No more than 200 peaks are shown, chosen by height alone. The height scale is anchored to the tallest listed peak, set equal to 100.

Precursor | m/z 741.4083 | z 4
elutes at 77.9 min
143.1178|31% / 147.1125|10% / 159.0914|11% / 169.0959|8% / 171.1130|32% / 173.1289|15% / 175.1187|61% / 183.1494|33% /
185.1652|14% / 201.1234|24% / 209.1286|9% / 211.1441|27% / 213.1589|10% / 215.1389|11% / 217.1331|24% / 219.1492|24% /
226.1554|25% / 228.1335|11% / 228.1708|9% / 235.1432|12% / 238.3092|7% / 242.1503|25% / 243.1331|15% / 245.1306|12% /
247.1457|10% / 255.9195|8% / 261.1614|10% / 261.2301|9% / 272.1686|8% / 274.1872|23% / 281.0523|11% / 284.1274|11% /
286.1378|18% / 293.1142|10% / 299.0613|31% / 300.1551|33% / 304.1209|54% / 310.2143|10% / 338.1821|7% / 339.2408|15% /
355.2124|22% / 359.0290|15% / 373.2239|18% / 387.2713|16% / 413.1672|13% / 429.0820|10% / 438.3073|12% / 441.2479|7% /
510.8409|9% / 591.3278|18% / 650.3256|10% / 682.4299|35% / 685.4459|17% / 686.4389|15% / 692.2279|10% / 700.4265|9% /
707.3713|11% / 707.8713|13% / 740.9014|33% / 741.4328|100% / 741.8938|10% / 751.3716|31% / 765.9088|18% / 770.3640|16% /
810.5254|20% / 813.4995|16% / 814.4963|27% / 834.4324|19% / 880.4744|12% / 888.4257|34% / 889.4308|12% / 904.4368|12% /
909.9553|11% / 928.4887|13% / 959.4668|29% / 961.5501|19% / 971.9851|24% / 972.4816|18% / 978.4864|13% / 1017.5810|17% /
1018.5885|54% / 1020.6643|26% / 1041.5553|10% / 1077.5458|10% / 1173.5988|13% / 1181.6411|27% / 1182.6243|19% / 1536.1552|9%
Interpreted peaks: y1 175.12; y5 650.33; y6 751.37; y7 888.43; y8 959.47; y10 1173.60; y13(2+) 765.91; y17(2+) 971.99; b2 226.16; b3 373.22; b6 682.43; b7 810.53; b9 1020.66; b9(2+) 510.84; y21-H2O(2+) 1181.64; b2-NH3 209.13; b3-H2O 355.21; int PLV 310.21; int KPL 339.24; int PGEE 413.17; int PLVK 438.31; y7 isotope 889.43; y17(2+) isotope 972.48
Leading candidate: KPFPLVKPLPGEEPLFTIAHTQEAFR
Match confidence: 0.90
Alternative assignments: -
Chemical formula: C141H216N34O36
Precursor mass error: -2.5 ppm
Share of listed intensity explained: 30%
Bonds covered: 12 of 25
Species: Bos taurus
Order not shown by the fragments: K1-P2, P4-V6, P8-L9, P10-E13, P14-F16, T17-I18, Q22-F25
Likely co-fragmented peptide: LGEYGFQNALIVR/2 at m/z 740.40, with b2 171.11; y2 274.19; b3 300.16; y3 387.27; y7 813.50; y9 1017.58

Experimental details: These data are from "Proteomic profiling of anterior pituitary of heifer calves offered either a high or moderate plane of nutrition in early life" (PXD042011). This one is from Bos taurus. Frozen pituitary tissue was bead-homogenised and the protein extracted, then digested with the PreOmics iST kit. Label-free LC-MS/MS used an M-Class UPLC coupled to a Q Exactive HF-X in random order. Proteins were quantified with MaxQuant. Sample conditions: material: anterior pituitary; time: 21 weeks of age. Proteolytic enzyme: trypsin. Fragmented using HCD.